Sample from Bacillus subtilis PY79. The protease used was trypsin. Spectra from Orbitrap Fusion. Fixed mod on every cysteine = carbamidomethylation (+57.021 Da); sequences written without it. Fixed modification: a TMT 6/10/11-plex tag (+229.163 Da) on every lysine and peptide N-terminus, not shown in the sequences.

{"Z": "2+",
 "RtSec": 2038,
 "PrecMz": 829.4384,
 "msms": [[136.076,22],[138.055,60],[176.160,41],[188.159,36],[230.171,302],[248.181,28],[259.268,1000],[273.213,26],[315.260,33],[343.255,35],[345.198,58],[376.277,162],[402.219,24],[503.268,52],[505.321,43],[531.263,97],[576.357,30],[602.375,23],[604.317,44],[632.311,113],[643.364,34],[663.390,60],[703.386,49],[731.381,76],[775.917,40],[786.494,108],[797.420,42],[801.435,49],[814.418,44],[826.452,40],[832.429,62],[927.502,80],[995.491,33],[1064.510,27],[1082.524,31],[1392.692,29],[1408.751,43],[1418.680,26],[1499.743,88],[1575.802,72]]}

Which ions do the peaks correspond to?
136.076 Y immonium; 230.171 intact tag; 345.198 b1; 376.277 y1; 402.219 b2; 503.268 a3; 505.321 y2; 531.263 b3; 576.357 y3; 604.317 a4; 632.311 b4; 663.390 y4; 703.386 a5; 731.381 b5; 814.418 b6-H2O; 826.452 y5; 832.429 b6; 927.502 y6; 995.491 b7; 1064.510 b8-H2O; 1082.524 b8

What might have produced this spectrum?
DGETVTYSAEK (0.99)

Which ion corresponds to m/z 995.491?
The signal at m/z 995.491 is annotated b7: the first 7 residues (DGETVTY), charge 1+.

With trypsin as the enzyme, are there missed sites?
No missed sites.

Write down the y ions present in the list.
y1, y2, y3, y4, y5 and y6.